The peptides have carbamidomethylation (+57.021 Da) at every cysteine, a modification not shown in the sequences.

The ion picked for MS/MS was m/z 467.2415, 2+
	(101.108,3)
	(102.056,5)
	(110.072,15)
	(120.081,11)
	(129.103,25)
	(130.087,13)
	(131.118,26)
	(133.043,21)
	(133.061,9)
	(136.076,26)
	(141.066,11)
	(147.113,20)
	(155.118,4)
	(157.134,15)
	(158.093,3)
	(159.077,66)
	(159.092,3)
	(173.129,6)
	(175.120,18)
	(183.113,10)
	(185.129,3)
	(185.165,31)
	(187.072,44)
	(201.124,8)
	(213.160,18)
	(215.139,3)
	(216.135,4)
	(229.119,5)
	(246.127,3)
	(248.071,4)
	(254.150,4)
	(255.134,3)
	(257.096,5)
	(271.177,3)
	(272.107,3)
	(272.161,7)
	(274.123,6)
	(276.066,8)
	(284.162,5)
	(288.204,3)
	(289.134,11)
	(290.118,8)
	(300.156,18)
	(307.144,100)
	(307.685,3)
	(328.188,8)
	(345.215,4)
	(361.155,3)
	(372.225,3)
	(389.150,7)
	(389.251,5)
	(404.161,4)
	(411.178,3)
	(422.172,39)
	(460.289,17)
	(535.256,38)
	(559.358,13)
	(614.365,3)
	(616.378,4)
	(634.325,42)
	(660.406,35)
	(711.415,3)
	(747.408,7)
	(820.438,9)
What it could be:
1. DAIVLDCK: very high, 99%
Mods: only the fixed ones | Chemical formula: C39H68N10O14S | Precursor mass error: +5.1 ppm | Intensity explained: 66% | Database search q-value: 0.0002 | Protein's organism: Equus caballus | Observed mass: 932.468 Da | Order not fixed by the main ion series: D1-A2
Labelled peaks: 101.108 (Imm-K), 129.103 (y1-H2O), 130.087 (y1-NH3), 133.043 (Imm-C(cam)), 147.113 (y1), 157.134 (int(AI-CO)), 159.077 (a2), 185.129 (int(AI)), 185.165 (int(IV-CO)), 187.072 (b2), 201.124 (int(LD-CO)), 213.160 (int(IV)), 229.119 (int(LD)), 248.071 (int(DC-CO)), 272.161 (a3), 276.066 (int(DC)), 289.134 (y2-H2O), 290.118 (y2-NH3), 300.156 (b3), 307.144 (y2), 328.188 (int(VLD)), 389.150 (int(LDC)), 404.161 (y3-H2O), 422.172 (y3), 535.256 (y4), 634.325 (y5), 747.408 (y6)
Likely interfering peptide: LCTVATLR, 2+, precursor 467.27. Ions: 175.120 (y1), 274.123 (b2), 288.204 (y2), 389.251 (y3), 460.289 (y4), 559.358 (y5), 660.406 (y6), 820.438 (y7)

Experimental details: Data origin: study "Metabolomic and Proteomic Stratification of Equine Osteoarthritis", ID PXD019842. This one is from Equus caballus. Conditions of this sample: material: synovial fluid; extract: ProteoMiner depleted. Digest: trypsin. MS used: Q Exactive.